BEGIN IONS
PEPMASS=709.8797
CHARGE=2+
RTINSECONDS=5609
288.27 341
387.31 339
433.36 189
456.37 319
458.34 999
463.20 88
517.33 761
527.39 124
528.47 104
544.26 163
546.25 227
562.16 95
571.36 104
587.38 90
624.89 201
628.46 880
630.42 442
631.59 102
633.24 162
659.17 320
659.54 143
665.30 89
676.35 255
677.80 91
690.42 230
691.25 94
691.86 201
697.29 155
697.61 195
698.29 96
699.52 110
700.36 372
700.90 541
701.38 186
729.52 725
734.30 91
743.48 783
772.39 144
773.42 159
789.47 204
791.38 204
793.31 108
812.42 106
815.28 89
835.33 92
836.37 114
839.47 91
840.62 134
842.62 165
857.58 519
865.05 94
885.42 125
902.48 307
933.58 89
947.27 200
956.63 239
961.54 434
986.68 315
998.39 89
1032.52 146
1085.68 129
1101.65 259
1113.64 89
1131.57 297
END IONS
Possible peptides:
1. LGFDEQTGIAVLR, 99%
PTMs: none
Error: -8.2 ppm
Backbone bonds with an ion: 10 of 12
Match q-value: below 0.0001
Source protein: Uncharacterized protein (AB1Y20_013583, A0AB34IFI7)
Protein positions: 2273-2285
Species: Prymnesium parvum
Precursor neutral mass: 1417.745 Da
Residues whose order the peaks leave open: L1-G2, L12-R13
Matched peaks:
458.34,y4
628.46,y6
729.52,y7
700.90,p-H2O(2+)
857.58,y8
961.54,b9
288.27,y2
387.31,y3
986.68,y9
1131.57,b11
1101.65,y10
690.42,b6
791.38,b7
624.89,y11(2+)
433.36,b4
544.26,b5-H2O
773.42,b7-H2O
1032.52,b10
571.36,y5
562.16,b5
691.25,b6 M+1
1113.64,b11-H2O

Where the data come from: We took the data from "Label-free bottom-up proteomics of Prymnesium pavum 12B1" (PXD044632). The sample is from Prymnesium parvum. The sample: strain: 12B1; material: lyophilized cell pellet; extract: tryptic peptides (urea/SDS lysate). The protease used was trypsin. Fragmentation by CID; spectra measured on Orbitrap Fusion. Fragments were measured at unit resolution, so match them within 0.5 m/z.